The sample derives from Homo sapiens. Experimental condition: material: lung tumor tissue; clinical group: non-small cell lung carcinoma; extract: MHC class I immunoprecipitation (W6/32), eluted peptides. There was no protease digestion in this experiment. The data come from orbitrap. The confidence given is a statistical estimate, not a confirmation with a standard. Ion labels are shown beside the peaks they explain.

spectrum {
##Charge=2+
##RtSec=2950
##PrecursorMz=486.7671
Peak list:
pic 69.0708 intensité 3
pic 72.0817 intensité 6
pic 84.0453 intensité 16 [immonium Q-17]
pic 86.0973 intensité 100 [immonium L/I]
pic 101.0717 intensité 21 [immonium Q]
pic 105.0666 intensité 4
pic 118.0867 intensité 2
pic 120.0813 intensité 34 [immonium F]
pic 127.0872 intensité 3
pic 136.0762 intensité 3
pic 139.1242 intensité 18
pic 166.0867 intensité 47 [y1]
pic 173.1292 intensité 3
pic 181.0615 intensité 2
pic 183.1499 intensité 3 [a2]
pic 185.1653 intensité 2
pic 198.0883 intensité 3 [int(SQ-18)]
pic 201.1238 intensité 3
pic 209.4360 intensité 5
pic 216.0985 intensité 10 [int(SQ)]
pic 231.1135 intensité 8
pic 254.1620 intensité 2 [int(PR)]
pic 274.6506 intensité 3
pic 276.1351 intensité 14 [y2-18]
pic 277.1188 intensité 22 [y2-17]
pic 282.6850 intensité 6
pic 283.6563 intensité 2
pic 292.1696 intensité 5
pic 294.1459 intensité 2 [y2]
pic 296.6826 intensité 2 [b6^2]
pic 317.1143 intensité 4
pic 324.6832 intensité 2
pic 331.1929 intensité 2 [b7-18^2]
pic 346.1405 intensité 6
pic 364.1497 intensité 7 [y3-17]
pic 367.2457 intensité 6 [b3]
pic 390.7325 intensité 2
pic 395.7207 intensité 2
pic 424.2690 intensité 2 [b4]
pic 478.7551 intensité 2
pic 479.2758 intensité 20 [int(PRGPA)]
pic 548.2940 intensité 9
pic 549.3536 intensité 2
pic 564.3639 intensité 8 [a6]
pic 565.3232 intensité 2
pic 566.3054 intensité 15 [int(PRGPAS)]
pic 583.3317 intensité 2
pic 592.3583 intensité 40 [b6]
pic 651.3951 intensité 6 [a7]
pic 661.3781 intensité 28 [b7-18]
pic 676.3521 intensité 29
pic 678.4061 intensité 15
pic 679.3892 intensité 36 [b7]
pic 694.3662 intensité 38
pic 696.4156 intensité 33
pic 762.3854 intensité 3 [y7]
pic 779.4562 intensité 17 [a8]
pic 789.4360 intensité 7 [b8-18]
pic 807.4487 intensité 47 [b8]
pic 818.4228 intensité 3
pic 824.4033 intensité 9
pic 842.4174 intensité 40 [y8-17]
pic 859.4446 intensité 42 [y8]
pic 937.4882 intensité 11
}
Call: IPRGPASQF
Estimated confidence: 0.99
Mods: none
Molecular formula: C44H69N13O12
Monoisotopic mass: 971.5189 Da
Precursor error: +0.8 ppm
Bond coverage: 7 of 8
Protein match: YLP motif-containing protein 1 (YLPM1, P49750)
Observed mass: 971.520 Da
Order taken from the database: P5-A6